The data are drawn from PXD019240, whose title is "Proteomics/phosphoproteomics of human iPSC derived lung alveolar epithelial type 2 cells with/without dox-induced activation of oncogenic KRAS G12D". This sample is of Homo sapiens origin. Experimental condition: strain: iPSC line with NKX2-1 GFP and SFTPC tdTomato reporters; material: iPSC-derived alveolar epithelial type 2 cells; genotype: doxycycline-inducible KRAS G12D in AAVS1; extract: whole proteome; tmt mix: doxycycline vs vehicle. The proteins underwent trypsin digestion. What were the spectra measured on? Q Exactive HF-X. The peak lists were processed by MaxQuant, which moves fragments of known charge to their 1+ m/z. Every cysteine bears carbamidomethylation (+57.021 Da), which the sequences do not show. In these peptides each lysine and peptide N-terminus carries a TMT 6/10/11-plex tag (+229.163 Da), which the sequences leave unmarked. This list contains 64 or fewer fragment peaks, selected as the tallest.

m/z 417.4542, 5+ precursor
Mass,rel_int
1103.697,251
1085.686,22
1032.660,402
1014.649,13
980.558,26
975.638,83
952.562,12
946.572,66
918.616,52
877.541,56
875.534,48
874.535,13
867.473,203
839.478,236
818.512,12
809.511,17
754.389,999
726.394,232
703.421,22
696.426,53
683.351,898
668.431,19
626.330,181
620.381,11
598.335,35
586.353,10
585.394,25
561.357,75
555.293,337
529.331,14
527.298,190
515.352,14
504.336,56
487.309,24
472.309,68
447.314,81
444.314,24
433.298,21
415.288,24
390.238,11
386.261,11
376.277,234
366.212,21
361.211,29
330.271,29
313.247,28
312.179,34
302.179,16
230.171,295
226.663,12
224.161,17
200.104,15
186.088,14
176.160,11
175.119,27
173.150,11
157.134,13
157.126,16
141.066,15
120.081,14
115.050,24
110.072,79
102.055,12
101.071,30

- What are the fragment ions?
  y1 +K 376.277 | y2 +A 447.314 | y2++ 224.161 | y3 +G 504.336 | y4 +G 561.357 | y5 +K 918.616 | y6 +G 975.638 | y7 +G 1032.660 | y8 +A 1103.697 | b1 +M 361.211 | b3 +GH 555.293 | b4 +A 626.330 | b5 +G 683.351 | b6 +A 754.389 | b7 +I 867.473 | b8 +I 980.558 | y3-NH3 487.309 | a2 390.238 | a3 527.298 | a4 598.335 | a6 726.394 | a7 839.478 | a8 952.562 | int. GG 115.050 | int. AGG 186.088 | int. AGA 200.104 | int. GK 415.288 | int. GGK 472.309 | int. GGKG 529.331 | immonium H 110.072 | tag ion 230.171

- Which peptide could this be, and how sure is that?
  MGHAGAIIAGGKGGAK
How sure: 0.99

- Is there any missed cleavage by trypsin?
  1 left uncut: after K12.

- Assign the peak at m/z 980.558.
  m/z 980.558 is labelled b8, which refers to the first 8 residues (MGHAGAII), charge 1+.

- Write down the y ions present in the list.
  y1, y2, y3, y4, y5, y6, y7 and y8.